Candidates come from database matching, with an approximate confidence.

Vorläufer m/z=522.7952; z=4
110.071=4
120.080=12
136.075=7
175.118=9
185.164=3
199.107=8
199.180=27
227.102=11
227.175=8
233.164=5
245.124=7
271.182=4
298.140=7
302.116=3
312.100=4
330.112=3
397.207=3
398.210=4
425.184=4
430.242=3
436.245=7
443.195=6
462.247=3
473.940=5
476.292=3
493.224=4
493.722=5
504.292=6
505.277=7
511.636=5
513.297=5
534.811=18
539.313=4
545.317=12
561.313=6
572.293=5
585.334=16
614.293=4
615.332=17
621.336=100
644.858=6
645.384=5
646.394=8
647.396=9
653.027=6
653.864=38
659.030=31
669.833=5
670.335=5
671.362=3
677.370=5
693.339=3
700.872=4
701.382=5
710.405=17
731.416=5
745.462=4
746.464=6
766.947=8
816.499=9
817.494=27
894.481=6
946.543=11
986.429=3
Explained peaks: 175.118 y1 +R, 271.182 y4^2 +PIR, 534.811 y9^2, 585.334 y10^2 +T, 653.864 y11^2 +H, 436.245 y11^3, 710.405 y12^2 +I, 473.940 y12^3, 766.947 y13^2 +L, 511.636 y13^3, 545.317 y14^3 +T, 621.336 y15^3 +C[Nethylmaleimide], 659.030 y16^3 +L, 227.175 b2 +LL, 644.858 y11-18^2, 199.180 a2, 199.107 int TP, 227.102 int EP, 302.116 int C[Nethylmaleimide]T-28, 312.100 int C[Nethylmaleimide]T-18, 330.112 int C[Nethylmaleimide]T, 425.184 int LC[Nethylmaleimide]T-18, 443.195 int LC[Nethylmaleimide]T, 110.071 imm. H
Matches:
  LLC[Nethylmaleimide]TLIHTPSTLEPIRR | near certain
PTMs: N-ethylmaleimide on C3 | Formula: C93H158N26O26S | Monoisotopic mass: 2087.1561 Da | Neutral mass: 2087.152 Da | Order not fixed by the main ion series: P9-E13, P14-R16

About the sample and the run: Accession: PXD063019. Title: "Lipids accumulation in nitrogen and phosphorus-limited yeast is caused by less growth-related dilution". The study's record names Yarrowia lipolytica and Rhodotorula toruloides. Sample conditions: strain: IFO0880; material: cells; method: label-free data-dependent acquisition, Orbitrap Fusion Lumos. Digested with trypsin. The experiment used HCD for fragmentation.